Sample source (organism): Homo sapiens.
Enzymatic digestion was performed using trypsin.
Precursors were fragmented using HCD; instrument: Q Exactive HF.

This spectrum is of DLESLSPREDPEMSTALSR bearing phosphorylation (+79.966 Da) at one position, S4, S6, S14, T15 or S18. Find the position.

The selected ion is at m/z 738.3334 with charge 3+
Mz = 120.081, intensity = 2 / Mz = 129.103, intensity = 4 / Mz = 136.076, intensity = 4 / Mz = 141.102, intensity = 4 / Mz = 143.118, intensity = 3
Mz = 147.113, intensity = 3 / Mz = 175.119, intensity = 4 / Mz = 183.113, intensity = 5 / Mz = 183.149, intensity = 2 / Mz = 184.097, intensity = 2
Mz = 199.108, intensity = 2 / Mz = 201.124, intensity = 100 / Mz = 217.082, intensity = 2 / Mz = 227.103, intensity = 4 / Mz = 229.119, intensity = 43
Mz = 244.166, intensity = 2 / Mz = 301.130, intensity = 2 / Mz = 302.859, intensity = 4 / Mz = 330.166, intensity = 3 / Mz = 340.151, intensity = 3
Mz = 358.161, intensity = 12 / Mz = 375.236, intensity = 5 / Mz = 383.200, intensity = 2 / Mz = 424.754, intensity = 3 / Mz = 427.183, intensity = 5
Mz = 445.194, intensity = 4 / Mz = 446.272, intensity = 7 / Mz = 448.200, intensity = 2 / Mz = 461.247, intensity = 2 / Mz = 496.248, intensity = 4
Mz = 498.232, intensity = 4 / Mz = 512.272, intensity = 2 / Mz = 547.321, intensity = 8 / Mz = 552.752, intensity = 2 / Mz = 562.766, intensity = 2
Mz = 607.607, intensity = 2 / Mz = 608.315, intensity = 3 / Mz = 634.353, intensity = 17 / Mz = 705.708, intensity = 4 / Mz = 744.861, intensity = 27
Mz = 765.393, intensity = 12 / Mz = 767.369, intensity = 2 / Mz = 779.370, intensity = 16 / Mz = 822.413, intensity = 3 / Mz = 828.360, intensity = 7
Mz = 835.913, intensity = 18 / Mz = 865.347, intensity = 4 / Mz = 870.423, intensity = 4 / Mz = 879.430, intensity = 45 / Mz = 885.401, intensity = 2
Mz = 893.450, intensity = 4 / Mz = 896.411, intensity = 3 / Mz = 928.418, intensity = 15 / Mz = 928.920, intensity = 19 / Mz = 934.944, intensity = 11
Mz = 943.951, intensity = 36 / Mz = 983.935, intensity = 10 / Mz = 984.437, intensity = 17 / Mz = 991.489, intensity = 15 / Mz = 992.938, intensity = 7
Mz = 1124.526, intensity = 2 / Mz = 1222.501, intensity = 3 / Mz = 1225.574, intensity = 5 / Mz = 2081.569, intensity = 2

S6 is the modified position, so the peptide reads DLESLS(+79.97)PREDPEMSTALSR. Putting the modification on S6 matches b4 at 445.194 and y14++ at 828.360; putting it on S4 does not. ion(s): y6 at 634.353, y13++ at 744.861 and y9 at 991.489 | fits: S6 | does not fit: S14. The ions y6 at 634.353, y13++ at 744.861 and y9 at 991.489 fit S6 and not T15.

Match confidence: 99%
Interpreted peaks: 175.12 (y1), 199.11 (int(PE-CO)), 201.12 (a2), 217.08 (int(ES)), 227.10 (int(PE)), 229.12 (b2), 330.17 (a3), 340.15 (b3-H2O), 358.16 (b3), 375.24 (y3), 383.20 (y7++), 427.18 (b4-H2O), 445.19 (b4), 446.27 (y4), 496.25 (y9++), 498.23 (int(PRED)), 547.32 (y5), 562.77 (b10-H3PO4++), 634.35 (y6), 744.86 (y13++), 765.39 (y7), 779.37 (y14-H3PO4++), 828.36 (y14++), 835.91 (y15-H3PO4++), 879.43 (y16-H3PO4++), 928.42 (y16++), 928.92 (y16++ M+1), 943.95 (y17-H3PO4++), 983.94 (y17-H2O++), 984.44 (y17-H2O++ M+1), 991.49 (y9), 992.94 (y17++), 1124.53 (b10-H3PO4), 1222.50 (b10)